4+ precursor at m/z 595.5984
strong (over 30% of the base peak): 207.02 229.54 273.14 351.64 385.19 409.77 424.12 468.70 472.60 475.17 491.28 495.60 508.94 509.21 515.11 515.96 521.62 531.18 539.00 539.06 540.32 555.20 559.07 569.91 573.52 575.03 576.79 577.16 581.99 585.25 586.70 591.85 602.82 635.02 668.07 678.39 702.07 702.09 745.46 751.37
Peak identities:
491.28,y4+
521.62,b15+++
678.39,y19+++
702.07,b20+++
745.46,y14++
Rank 1: FKANAEKTSGSSIKIVKVSKKE - weak

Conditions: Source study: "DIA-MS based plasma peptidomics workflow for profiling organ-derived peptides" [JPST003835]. Organism(s): Mus musculus. Experimental condition: material: liver; extract: endogenous peptide extract. No protease was added before measurement. Run on timsTOF HT.